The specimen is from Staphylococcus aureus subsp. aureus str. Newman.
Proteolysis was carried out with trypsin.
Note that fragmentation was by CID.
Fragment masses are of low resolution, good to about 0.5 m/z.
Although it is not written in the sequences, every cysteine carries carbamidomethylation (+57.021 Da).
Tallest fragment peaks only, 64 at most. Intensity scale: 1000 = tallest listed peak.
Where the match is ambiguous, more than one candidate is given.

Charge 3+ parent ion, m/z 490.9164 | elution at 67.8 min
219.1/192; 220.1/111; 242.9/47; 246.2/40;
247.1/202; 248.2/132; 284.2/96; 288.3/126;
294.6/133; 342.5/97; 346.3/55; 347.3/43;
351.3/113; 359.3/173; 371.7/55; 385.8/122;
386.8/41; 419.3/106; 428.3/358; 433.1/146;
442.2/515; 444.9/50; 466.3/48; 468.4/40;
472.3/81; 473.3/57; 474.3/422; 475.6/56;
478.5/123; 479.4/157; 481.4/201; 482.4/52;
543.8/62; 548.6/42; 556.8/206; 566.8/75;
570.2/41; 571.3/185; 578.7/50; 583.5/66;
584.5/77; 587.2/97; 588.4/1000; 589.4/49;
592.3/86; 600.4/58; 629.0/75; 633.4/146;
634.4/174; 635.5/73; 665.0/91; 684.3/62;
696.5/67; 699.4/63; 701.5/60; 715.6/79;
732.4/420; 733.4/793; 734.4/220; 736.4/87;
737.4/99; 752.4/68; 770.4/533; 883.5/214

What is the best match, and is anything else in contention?
FIHGEDALNDAIR
Match confidence: very strong, 99%

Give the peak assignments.
* 288.3 = y2
* 351.3 = y6^2+
* 359.3 = y3
* 385.8 = b7^2+
* 442.2 = b8^2+ or y12^3+
* 474.3 = y4
* 556.8 = b10^2+
* 571.3 = y5-17
* 584.5 = b5
* 588.4 = y5
* 589.4 = y5 M+1
* 592.3 = b11^2+
* 699.4 = b6
* 701.5 = y6
* 770.4 = b7
* 883.5 = b8

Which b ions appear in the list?
b5, b6, b7, b8, b10 and b11.